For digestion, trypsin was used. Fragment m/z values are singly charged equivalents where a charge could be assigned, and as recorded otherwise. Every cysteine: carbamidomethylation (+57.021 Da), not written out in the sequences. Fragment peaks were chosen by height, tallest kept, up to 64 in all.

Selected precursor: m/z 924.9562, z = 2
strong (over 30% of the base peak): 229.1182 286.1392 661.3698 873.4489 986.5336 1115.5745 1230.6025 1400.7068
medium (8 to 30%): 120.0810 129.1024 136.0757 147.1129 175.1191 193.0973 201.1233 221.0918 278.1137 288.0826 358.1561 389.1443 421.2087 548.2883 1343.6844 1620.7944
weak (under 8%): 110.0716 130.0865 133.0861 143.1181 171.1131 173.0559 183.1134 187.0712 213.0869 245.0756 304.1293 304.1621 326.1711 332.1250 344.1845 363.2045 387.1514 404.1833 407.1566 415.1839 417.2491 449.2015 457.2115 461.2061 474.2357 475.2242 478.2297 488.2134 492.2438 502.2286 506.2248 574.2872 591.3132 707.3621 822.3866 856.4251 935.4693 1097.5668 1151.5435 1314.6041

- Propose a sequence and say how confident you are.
  VEGYGIDELPDLMLER
Confidence: near certain
Other possibilities: nothing close

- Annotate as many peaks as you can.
  y1	175.1191
y2	304.1621
y3	417.2491
y4	548.2883
y5	661.3698
y7	873.4489
y8	986.5336
y9	1115.5745
y10	1230.6025
y11	1343.6844
y12	1400.7068
y14	1620.7944
b2	229.1182
b3	286.1392
b4	449.2015
b5	506.2248
y7-17	856.4251
y9-18	1097.5668
b5-18	488.2134
a2	201.1233
a4	421.2087
a5	478.2297
int. GI-28	143.1181
int. GI	171.1131
int. EG	187.0712
int. GY-28	193.0973
int. PD	213.0869
int. GY	221.0918
int. DE	245.0756
int. GYG	278.1137
int. LPD	326.1711
int. EGYG	407.1566
int. GIDE	415.1839
int. PDLM	457.2115
imm. Y	136.0757

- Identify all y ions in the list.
  y1, y2, y3, y4, y5, y7, y8, y9, y10, y11, y12 and y14.

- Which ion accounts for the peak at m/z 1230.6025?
  m/z 1230.6025 is due to y10, that is, the last 10 residues (DELPDLMLER), charge 1+.

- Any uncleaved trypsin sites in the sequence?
  None.

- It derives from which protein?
  SET domain-containing protein SmydA-8 (LOC118272029, A0A9R0D8C8, Spodoptera frugiperda), residues 378 to 393; the same sequence is also encoded elsewhere (other genes: 2).